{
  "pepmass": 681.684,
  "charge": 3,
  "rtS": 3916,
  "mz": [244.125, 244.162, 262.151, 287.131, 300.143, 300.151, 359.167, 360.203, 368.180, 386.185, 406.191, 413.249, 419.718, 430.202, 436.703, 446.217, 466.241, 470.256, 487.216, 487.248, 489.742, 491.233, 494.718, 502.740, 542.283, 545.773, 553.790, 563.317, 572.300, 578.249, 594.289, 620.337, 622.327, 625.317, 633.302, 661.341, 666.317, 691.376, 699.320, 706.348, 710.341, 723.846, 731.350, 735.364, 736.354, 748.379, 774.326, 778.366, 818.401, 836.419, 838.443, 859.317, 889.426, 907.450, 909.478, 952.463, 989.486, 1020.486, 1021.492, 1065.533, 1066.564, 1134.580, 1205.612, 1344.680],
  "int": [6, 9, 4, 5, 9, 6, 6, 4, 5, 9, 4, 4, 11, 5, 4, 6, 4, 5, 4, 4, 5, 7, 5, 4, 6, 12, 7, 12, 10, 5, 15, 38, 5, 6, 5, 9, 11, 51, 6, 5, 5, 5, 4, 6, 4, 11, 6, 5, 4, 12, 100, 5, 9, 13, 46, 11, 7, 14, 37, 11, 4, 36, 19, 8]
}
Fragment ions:
244.16 → y2
563.32 → y5
620.34 → y6
691.38 → y7
838.44 → y8
909.48 → y9
244.13 → b2
572.30 → b5
735.36 → b6
836.42 → b7
907.45 → b8
1021.49 → b9
1134.58 → b10
1205.61 → b11
818.40 → b7-H2O
502.74 → b9-NH3(2+)
287.13 → int(TAN)
Proposed peptides:
1. DKLSQYTANIAFAGFTAPK, very strong
Chemical formula: C94H143N23O28
Matched intensity: 57%
Cleavages seen: 12 of 18
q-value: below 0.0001
Observed mass: 2042.030 Da
Stretches of unproven order: D1-K2, L3-Q5, F15-A17, P18-K19

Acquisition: Enzyme used for proteolysis: trypsin.